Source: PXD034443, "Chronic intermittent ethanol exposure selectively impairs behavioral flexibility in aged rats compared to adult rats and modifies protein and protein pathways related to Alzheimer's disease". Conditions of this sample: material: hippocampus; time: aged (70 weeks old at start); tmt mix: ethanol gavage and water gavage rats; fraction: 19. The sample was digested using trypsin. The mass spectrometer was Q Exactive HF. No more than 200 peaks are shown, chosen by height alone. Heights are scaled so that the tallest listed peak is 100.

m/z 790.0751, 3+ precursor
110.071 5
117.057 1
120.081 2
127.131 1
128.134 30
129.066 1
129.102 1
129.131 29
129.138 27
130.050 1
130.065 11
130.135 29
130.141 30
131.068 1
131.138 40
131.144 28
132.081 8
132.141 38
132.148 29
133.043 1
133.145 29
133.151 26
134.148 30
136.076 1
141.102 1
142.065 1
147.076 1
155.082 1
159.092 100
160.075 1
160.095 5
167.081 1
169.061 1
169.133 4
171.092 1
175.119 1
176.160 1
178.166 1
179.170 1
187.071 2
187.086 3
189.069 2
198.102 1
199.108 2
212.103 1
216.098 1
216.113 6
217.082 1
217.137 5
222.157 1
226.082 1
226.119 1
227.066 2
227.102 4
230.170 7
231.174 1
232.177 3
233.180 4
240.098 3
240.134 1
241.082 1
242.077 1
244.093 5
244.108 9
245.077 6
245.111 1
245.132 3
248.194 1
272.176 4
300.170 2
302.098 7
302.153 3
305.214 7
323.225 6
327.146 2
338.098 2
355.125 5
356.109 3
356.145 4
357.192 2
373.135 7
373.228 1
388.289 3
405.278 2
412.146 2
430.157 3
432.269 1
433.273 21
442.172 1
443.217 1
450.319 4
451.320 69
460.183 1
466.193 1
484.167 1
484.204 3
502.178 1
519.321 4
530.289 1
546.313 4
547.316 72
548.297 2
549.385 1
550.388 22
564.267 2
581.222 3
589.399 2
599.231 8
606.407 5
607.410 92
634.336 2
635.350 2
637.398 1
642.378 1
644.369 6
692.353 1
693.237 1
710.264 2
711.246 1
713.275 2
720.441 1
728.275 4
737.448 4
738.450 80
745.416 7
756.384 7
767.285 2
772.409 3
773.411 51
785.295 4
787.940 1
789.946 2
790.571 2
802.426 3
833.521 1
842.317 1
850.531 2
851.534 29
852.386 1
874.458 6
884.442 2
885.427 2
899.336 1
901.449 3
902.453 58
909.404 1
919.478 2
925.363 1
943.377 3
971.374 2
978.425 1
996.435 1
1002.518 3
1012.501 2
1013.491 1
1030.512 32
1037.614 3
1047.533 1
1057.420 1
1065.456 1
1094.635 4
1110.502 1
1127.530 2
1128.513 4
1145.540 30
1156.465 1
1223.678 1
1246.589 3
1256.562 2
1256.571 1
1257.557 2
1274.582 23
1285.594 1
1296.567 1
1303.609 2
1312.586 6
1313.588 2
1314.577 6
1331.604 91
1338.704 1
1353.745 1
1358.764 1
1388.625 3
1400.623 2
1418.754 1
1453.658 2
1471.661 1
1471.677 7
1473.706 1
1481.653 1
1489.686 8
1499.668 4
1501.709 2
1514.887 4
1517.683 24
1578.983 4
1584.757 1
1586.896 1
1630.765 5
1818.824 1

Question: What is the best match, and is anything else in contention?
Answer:
  [+304.2071]-QNPEEQDEGWLMGVK[+304.2071] (prob. 99%)

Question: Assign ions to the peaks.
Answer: 451.320 -> y1; 550.388 -> y2; 607.410 -> y3; 738.450 -> y4; 851.534 -> y5; 1037.614 -> y6; 1094.635 -> y7; 1223.678 -> y8; 1338.704 -> y9; 433.273 -> b1; 547.316 -> b2; 644.369 -> b3; 773.411 -> b4; 902.453 -> b5; 1030.512 -> b6; 1145.540 -> b7; 1274.582 -> b8; 1331.604 -> b9; 1517.683 -> b10; 1630.765 -> b11; 1818.824 -> b13; 589.399 -> y3-H2O; 720.441 -> y4-H2O; 530.289 -> b2-NH3; 756.384 -> b4-NH3; 884.442 -> b5-H2O; 885.427 -> b5-NH3; 1012.501 -> b6-H2O; 1013.491 -> b6-NH3; 1127.530 -> b7-H2O; 1128.513 -> b7-NH3; 1256.571 -> b8-H2O; 1257.557 -> b8-NH3; 1314.577 -> b9-NH3; 1499.668 -> b10-H2O; 405.278 -> a1; 745.416 -> a4; 874.458 -> a5; 1002.518 -> a6; 1246.589 -> a8; 1303.609 -> a9; 1489.686 -> a10; 169.061 -> int. EG-H2O; 187.071 -> int. EG; 189.069 -> int. MG; 199.108 -> int. PE-CO; 212.103 -> int. NP; 216.098 -> int. QD-CO; 216.113 -> int. GW-CO; 217.082 -> int. DE-CO; 217.137 -> int. LM-CO; 227.066 -> int. DE-H2O; 227.102 -> int. PE; 244.093 -> int. QD; 244.108 -> int. GW; 245.077 -> int. DE; 245.132 -> int. LM; 272.176 -> int. WL-CO; 300.170 -> int. WL; 302.098 -> int. DEG; 302.153 -> int. LMG; 355.125 -> int. EQD-H2O; 356.145 -> int. PEE; 357.192 -> int. GWL; 373.135 -> int. EQD; 430.157 -> int. QDEG; 484.204 -> int. PEEQ; 502.178 -> int. EEQD; 599.231 -> int. PEEQD; 728.275 -> int. PEEQDE; 159.092 -> imm W; 305.214 -> cleaved tag; 127.131 -> reporter; 128.134 -> reporter; 129.131 -> reporter; 129.138 -> reporter; 130.135 -> reporter; 130.141 -> reporter; 131.138 -> reporter; 131.144 -> reporter; 132.141 -> reporter; 132.148 -> reporter; 133.145 -> reporter; 133.151 -> reporter; 134.148 -> reporter; 160.095 -> imm W isotope; 245.111 -> int. GW isotope